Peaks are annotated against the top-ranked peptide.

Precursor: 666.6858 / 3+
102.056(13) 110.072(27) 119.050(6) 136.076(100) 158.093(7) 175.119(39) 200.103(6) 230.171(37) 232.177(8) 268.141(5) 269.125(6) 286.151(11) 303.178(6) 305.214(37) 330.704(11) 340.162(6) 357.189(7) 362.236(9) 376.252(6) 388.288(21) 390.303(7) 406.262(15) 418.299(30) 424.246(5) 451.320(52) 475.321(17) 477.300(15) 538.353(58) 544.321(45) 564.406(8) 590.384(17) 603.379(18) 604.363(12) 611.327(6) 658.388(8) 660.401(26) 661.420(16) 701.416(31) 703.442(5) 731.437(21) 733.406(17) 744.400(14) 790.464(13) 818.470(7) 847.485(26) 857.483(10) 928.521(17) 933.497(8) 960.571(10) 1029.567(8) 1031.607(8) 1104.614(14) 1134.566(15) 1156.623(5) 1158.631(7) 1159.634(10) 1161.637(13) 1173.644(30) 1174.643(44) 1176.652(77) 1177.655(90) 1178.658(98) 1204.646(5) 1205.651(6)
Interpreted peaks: imm. Y 136.08, cleaved tag 305.21, a1 390.30, b1 418.30, y1 451.32, b2 475.32, y2 538.35, b3 603.38, b4 660.40, y3 701.42, a5 703.44, b5 731.44, b6 818.47, b7 933.50, b10 1134.57
Best match: [+304.2071]-IGQGASDSGGYYSK[+304.2071]
P(correct): 0.99
Modifications: a TMTpro tag on the N-terminus and a TMTpro tag on K14 | Chemical formula: C75[13C]14H138N18[15N]4O29 | Theoretical neutral mass: 1997.0351 Da | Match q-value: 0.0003 | Measured neutral mass: 1997.036 Da | Order taken from the database: S8-G10

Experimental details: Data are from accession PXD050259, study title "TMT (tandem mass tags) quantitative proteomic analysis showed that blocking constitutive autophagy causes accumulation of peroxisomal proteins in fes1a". The sample analysed here came from Arabidopsis thaliana. Proteins were subjected to digestion with trypsin. Setup: Q Exactive HF, HCD.